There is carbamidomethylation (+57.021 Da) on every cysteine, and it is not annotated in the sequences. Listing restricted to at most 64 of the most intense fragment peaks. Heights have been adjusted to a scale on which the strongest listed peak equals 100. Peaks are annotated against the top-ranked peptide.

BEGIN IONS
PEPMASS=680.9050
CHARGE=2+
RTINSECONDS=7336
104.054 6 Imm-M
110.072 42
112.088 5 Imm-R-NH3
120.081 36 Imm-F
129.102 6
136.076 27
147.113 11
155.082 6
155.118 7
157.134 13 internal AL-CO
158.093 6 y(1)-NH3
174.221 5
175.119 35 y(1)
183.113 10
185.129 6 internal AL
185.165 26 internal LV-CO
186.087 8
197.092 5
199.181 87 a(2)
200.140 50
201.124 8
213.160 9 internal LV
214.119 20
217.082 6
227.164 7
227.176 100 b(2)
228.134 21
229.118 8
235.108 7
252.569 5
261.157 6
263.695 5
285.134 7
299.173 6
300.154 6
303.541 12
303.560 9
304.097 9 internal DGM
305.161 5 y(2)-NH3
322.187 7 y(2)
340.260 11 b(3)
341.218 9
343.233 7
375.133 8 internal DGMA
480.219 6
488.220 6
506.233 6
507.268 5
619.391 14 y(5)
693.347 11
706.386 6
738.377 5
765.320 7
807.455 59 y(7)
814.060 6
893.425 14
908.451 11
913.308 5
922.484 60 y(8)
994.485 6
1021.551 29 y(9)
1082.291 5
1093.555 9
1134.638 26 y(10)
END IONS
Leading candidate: ILLVDGMALLFR
Confidence: secure
Modifications: none
Molecular formula: C64H109N15O15S
Calculated monoisotopic mass: 1359.7948 Da
Backbone bonds with an ion: 7 of 11
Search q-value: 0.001
Stretches of unproven order: G6-M7, A8-L10

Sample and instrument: The analysed material came from Staphylococcus aureus. The sample: strain: SA191REV (sequence type 239); material: cells; medium: LB. Cleavage enzyme: trypsin. These spectra were measured on Q Exactive HF.